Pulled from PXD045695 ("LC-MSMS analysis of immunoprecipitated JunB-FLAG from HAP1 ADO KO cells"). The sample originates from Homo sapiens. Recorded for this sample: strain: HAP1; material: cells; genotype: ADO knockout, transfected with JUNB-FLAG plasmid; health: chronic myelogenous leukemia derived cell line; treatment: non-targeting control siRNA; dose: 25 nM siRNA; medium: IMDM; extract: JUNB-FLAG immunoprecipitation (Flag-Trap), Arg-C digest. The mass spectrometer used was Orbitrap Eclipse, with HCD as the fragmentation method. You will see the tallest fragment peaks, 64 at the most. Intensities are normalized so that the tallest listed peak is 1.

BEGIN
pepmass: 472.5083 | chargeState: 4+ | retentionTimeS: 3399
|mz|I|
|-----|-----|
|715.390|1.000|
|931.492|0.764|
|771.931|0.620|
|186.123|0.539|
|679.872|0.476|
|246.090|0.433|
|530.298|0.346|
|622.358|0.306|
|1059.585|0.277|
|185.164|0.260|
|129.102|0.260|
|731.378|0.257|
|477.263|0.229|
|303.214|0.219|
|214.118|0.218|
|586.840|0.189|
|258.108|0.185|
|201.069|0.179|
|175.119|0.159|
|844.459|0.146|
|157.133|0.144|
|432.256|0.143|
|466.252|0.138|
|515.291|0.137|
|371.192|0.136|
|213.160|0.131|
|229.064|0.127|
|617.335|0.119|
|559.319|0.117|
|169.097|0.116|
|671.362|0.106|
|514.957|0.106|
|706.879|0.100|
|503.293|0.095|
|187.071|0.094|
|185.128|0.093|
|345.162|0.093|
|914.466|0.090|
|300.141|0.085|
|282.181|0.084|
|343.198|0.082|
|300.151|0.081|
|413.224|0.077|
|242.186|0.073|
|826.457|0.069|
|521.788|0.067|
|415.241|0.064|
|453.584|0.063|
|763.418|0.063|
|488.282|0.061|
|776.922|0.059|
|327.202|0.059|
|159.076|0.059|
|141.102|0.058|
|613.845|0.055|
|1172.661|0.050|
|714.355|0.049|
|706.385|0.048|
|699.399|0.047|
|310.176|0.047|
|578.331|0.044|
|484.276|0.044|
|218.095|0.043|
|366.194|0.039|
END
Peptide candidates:
  MNVLADALKSINNAEKR (0.99)
Modifications: none
Intensity explained: 87%
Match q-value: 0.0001
Protein match: Small ribosomal subunit protein uS8 (RPS15A, P62244)
Measured neutral mass: 1886.004 Da
Fragment assignments:
* 715.390 = y13^2
* 931.492 = y8
* 771.931 = y14^2
* 186.123 = int. NV-CO
* 679.872 = y12^2
* 246.090 = b2
* 530.298 = y9^2
* 622.358 = y11^2
* 1059.585 = y9
* 185.164 = int. VL-CO
* 731.378 = y6
* 477.263 = y13^3
* 303.214 = y2
* 214.118 = int. NV
* 586.840 = y10^2
* 258.108 = int. ADA
* 175.119 = y1
* 844.459 = y7
* 157.133 = int. LA-CO
* 432.256 = y3
* 466.252 = y8^2
* 515.291 = y14^3+i
* 371.192 = int. LADA
* 213.160 = int. VL
* 229.064 = b2-NH3
* 617.335 = y5
* 671.362 = y12-NH3^2
* 514.957 = y14^3
* 706.879 = y13-NH3^2
* 503.293 = y4
* 187.071 = int. AD
* 185.128 = int. LA
* 345.162 = b3
* 914.466 = y8-NH3
* 242.186 = int. LK
* 826.457 = y7-H2O
* 521.788 = y9-NH3^2
* 415.241 = y11^3
* 453.584 = y12^3
* 763.418 = y14-NH3^2
* 327.202 = int. NVL
* 159.076 = int. AD-CO
* 613.845 = y11-NH3^2
* 714.355 = y6-NH3
* 706.385 = y13-H2O^2
* 578.331 = y10-NH3^2
* 218.095 = a2
* 366.194 = y6^2